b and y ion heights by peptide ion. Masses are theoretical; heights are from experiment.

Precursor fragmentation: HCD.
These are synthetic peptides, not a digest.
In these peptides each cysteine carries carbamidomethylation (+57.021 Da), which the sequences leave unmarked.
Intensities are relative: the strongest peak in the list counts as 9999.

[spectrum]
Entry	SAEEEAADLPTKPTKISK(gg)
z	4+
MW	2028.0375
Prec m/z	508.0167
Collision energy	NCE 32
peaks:
131.081 = 1000 "y1^2" / 159.076 = 900 "b2" / 288.119 = 700 "b3" / 371.892 = 1899 "y9^3"
394.237 = 200 "y6^2" / 417.162 = 600 "b4" / 458.285 = 1100 "y7^2" / 508.809 = 600 "y8^2"
546.204 = 1100 "b5" / 557.335 = 9999 "y9^2" / 589.367 = 200 "y4" / 613.877 = 1400 "y10^2"
617.241 = 1400 "b6" / 671.390 = 1500 "y11^2" / 688.278 = 500 "b7" / 690.414 = 200 "y5"
706.909 = 800 "y12^2" / 742.428 = 600 "y13^2" / 787.467 = 5200 "y6" / 803.305 = 1200 "b8"
806.949 = 200 "y14^2" / 915.562 = 800 "y7" / 1016.610 = 600 "y8" / 1113.663 = 500 "y9"

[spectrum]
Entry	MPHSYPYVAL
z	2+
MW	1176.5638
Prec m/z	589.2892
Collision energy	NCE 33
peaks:
132.102 = 7699 "y1" / 203.139 = 9701 "y2" / 302.207 = 300 "y3" / 357.157 = 3300 "b6^2"
366.159 = 1600 "b3" / 438.689 = 900 "b7^2" / 453.191 = 1400 "b4" / 488.223 = 500 "b8^2"
616.255 = 4799 "b5" / 713.308 = 1500 "b6" / 876.371 = 9999 "b7" / 975.439 = 4299 "b8"
1046.476 = 900 "b9"

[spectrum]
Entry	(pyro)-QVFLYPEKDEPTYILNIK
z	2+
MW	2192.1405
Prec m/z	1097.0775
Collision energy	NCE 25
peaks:
147.113 = 900 "y1" / 260.197 = 1200 "y2" / 358.176 = 2800 "b3" / 374.240 = 2099 "y3"
471.260 = 9999 "b4" / 487.324 = 1999 "y4" / 600.408 = 800 "y5" / 634.324 = 3300 "b5"
667.372 = 500 "y11^2" / 763.471 = 300 "y6" / 780.419 = 6899 "y13^2" / 797.377 = 400 "b13^2"
853.919 = 1100 "b14^2" / 861.951 = 2700 "y14^2" / 910.461 = 300 "b15^2" / 918.493 = 600 "y15^2"
961.572 = 1500 "y8" / 967.483 = 300 "b16^2" / 992.027 = 800 "y16^2" / 1024.025 = 1000 "b17^2"
1090.614 = 1100 "y9" / 1103.541 = 700 "b9" / 1205.641 = 1300 "y10" / 1232.583 = 1000 "b10"
1333.736 = 400 "y11" / 1430.684 = 200 "b12" / 1559.832 = 4399 "y13" / 1593.747 = 300 "b13"
1706.831 = 200 "b14" / 1722.895 = 300 "y14"

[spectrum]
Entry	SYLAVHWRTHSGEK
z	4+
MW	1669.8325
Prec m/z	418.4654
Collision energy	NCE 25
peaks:
147.113 = 400 "y1" / 251.103 = 1200 "b2" / 364.187 = 100 "b3" / 379.856 = 800 "y9^3"
407.712 = 100 "y7^2" / 412.879 = 1200 "y10^3" / 420.209 = 200 "y4" / 436.558 = 2800 "y11^3"
474.253 = 9999 "y12^3" / 500.752 = 1200 "y8^2" / 528.607 = 700 "y13^3" / 569.281 = 2099 "y9^2"
618.815 = 2099 "y10^2" / 654.334 = 3000 "y11^2" / 710.876 = 400 "y12^2"

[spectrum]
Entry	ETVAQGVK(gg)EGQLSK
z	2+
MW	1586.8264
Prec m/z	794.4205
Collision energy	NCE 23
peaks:
147.113 = 900 "y1" / 231.098 = 1100 "b2" / 234.145 = 2800 "y2" / 330.166 = 1899 "b3"
347.229 = 1999 "y3" / 401.203 = 2400 "b4" / 475.287 = 500 "y4" / 529.262 = 1899 "b5"
532.309 = 3100 "y5" / 557.280 = 400 "b10^2" / 586.283 = 1100 "b6" / 594.323 = 1899 "y10^2"
629.841 = 5400 "y11^2" / 661.352 = 3300 "y6" / 679.375 = 3501 "y12^2" / 685.352 = 1400 "b7"
721.368 = 400 "b13^2" / 729.899 = 1100 "y13^2" / 903.489 = 6098 "y7" / 927.489 = 900 "b8"
1002.558 = 1500 "y8" / 1056.532 = 1100 "b9" / 1059.579 = 9999 "y9" / 1113.553 = 300 "b10"
1187.638 = 3200 "y10" / 1241.612 = 800 "b11" / 1258.675 = 2900 "y11" / 1354.696 = 900 "b12"
1357.743 = 300 "y12" / 1441.728 = 400 "b13"

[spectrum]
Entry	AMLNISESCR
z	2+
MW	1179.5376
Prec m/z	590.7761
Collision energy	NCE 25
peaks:
175.119 = 300 "y1" / 203.085 = 3899 "b2" / 316.169 = 1100 "b3" / 335.150 = 300 "y2"
422.182 = 1000 "y3" / 430.212 = 1800 "b4" / 433.195 = 100 "y7^2" / 489.737 = 1700 "y8^2"
543.296 = 1200 "b5" / 551.224 = 1500 "y4" / 555.258 = 300 "y9^2" / 630.328 = 200 "b6"
638.256 = 9999 "y5" / 751.340 = 2900 "y6" / 865.383 = 5000 "y7" / 978.467 = 2900 "y8"

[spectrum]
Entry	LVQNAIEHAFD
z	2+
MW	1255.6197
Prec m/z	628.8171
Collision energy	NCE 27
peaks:
134.045 = 3501 "y1" / 213.160 = 9999 "b2" / 281.113 = 2800 "y2" / 341.218 = 2600 "b3"
453.246 = 900 "b8^2" / 455.261 = 1000 "b4" / 488.764 = 2800 "b9^2" / 489.209 = 2900 "y4"
522.741 = 5200 "y9^2" / 526.298 = 2600 "b5" / 572.275 = 1500 "y10^2" / 618.252 = 3999 "y5"
731.336 = 3798 "y6" / 802.373 = 3501 "y7" / 916.416 = 6098 "y8" / 976.521 = 2400 "b9"
1044.474 = 7797 "y9" / 1143.543 = 1000 "y10"

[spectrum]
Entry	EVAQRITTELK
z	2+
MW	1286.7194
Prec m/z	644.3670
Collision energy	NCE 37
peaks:
147.113 = 8398 "y1" / 229.118 = 1899 "b2" / 260.197 = 6699 "y2" / 300.155 = 200 "b3"
389.239 = 400 "y3" / 428.214 = 200 "b4" / 450.251 = 100 "b8^2" / 490.287 = 700 "y4"
494.793 = 100 "y8^2" / 514.772 = 100 "b9^2" / 530.311 = 600 "y9^2" / 579.846 = 600 "y10^2"
584.315 = 1700 "b5" / 591.335 = 600 "y5" / 697.399 = 700 "b6" / 704.419 = 400 "y6"
798.447 = 800 "b7" / 860.520 = 500 "y7" / 899.495 = 1899 "b8" / 988.579 = 500 "y8"
1028.537 = 9999 "b9" / 1059.616 = 2199 "y9" / 1141.621 = 1400 "b10"

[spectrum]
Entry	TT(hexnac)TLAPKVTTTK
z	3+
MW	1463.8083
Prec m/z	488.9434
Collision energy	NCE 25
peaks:
147.113 = 1600 "y1" / 175.108 = 1800 "y3^2" / 479.800 = 800 "y9^2" / 530.324 = 6000 "y10^2"
549.324 = 700 "y5" / 774.472 = 9999 "y7" / 845.509 = 3601 "y8" / 958.593 = 2199 "y9"
1059.641 = 3100 "y10"

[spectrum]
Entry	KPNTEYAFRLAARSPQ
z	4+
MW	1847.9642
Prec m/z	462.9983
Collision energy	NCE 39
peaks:
147.076 = 1637 "y1" / 226.155 = 3454 "b2" / 244.129 = 4362 "y2" / 331.161 = 909 "y3"
340.198 = 1091 "b3" / 441.246 = 3635 "b4" / 449.764 = 545 "y8^2" / 470.249 = 364 "y12^3"
487.262 = 545 "y4" / 506.944 = 182 "b13^3" / 523.299 = 5454 "y9^2" / 554.283 = 364 "b9^2"
558.299 = 1273 "y5" / 558.817 = 9999 "y10^2" / 570.288 = 3999 "b5" / 629.337 = 1999 "y6"
640.349 = 6728 "y11^2" / 704.870 = 364 "y12^2" / 733.352 = 727 "b6" / 742.421 = 1999 "y7"

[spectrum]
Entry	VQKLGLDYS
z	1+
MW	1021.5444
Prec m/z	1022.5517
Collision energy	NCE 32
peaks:
228.134 = 9999 "b2" / 356.229 = 3300 "b3" / 469.313 = 9501 "b4" / 526.335 = 3401 "b5"
639.419 = 3999 "b6" / 667.330 = 1500 "y6" / 754.446 = 4699 "b7" / 795.425 = 9101 "y7"
917.509 = 3000 "b8"